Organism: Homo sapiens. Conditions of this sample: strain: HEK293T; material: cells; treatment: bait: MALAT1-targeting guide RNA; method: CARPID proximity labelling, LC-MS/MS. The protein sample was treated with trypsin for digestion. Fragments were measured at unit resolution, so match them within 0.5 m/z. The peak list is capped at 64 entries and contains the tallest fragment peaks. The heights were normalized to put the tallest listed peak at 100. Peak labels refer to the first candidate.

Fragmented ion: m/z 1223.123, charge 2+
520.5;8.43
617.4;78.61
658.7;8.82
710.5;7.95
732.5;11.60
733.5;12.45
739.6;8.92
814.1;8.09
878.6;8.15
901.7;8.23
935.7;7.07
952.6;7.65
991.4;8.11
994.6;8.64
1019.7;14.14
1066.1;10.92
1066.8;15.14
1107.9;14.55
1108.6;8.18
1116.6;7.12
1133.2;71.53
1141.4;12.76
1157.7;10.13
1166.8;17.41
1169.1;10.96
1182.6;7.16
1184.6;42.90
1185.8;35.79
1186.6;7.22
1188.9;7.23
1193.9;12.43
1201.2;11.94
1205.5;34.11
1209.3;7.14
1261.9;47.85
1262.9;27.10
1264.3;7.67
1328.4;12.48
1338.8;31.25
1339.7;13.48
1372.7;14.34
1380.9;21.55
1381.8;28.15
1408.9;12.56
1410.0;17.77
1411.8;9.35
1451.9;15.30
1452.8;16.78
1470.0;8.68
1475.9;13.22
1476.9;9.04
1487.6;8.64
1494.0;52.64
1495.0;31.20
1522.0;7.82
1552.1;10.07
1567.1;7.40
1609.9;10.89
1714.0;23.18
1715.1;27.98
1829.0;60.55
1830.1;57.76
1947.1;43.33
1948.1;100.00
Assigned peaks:
y4 520.5
y5 +P 617.4
y8 +GYD 952.6
y11 +PVL 1261.9
y12 +M(ox) 1408.9
y13 +L 1522.0
y18 1947.1
b12 1184.6
b14 +PV 1380.9
b15 +L 1494.0
b17 +GY 1714.0
b18 +D 1829.0
y7-NH3 878.6
y8-NH3 935.7
b8-NH3 733.5
b11-H2O 1019.7
b12-H2O 1166.8
b15-H2O 1475.9
y6 or b8-H2O 732.5
b12 13C 1185.8
y11 13C 1262.9
b15 13C 1495.0
b17 13C 1715.1
b18 13C 1830.1
Plausible peptides: {"GLLSQPGPSSLM(ox)PVLGYDPPQLY": "90%"}
Molecular formula: C112H173N25O34S
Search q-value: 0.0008
Protein: Nucleolar protein 6 (NOL6, Q9H6R4)
Position in protein: 1036-1058
Organism: Homo sapiens
Cleavage: one end was not made by the enzyme
Stretches of unproven order: G1-Q5, P6-S10, P13-V14, G16-Y17, P20-Y23